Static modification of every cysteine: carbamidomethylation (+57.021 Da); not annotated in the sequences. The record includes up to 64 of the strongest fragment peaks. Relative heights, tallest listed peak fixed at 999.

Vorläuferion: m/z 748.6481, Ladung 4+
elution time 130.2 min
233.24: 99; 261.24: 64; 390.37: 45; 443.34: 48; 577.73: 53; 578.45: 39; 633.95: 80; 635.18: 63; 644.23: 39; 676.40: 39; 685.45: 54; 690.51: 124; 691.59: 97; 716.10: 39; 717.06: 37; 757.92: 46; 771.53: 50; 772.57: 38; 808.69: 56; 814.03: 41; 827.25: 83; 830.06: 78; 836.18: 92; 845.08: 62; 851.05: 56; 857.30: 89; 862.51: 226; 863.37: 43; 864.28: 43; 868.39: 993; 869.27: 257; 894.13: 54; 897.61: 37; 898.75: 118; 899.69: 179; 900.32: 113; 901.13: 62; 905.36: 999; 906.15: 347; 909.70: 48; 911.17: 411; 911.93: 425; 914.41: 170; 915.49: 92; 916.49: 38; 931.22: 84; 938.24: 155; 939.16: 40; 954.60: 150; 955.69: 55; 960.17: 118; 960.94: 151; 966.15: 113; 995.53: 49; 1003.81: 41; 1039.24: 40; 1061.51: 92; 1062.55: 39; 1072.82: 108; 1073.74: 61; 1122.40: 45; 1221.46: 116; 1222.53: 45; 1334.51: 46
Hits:
#1 LFEPYVVHVLPHLLLCFGDGNQYVR[Label:13C(6)] (99%)
Modified residues: a heavy SILAC label on R25
Elemental formula: C135[13C]6H209N35O35S
Calculated mass: 2990.5572 Da
Mass error: +2.0 ppm
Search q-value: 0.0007
Protein: Stalled ribosome sensor GCN1 (GCN1, Q92616)
Position in protein: 1452-1476
Measured neutral mass: 2990.563 Da
Residues whose order the peaks leave open: Y5-V6, H8-V9, L10-L14, D19-G20, N21-Q22, Y23-R25
Explained peaks: {"y3 +YVR[Label:13C(6)]": 443.34, "y5 +NQ": 685.45, "y7 +DG": 857.30, "y8 +G": 914.41, "y9 +F": 1061.51, "y10 +C": 1221.46, "y11 +L": 1334.51, "y16(2+)": 954.60, "y18(2+) +HV": 1072.82, "y19(2+) +V": 1122.40, "y21(3+) +YV": 836.18, "y22(3+) +P": 868.39, "y23(3+) +E": 911.17, "y24(3+) +F": 960.17, "b2 +LF": 261.24, "b16(2+)": 966.15, "a2": 233.24, "y8 13C": 915.49, "y9 13C": 1062.55, "y10 13C": 1222.53}

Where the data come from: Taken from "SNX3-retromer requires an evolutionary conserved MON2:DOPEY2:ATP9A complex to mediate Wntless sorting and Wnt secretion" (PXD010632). The sample comes from Homo sapiens. Sample details: strain: RPE-1; material: cell lysate; extract: GFP nanotrap immunoprecipitation; silac channels: GFP (light), GFP-SNX3 (medium), GFP-SNX12 (heavy). Proteolytic enzyme: trypsin. Data were collected with CID fragmentation on LTQ Orbitrap Velos. Fragment tolerance: 0.5 m/z.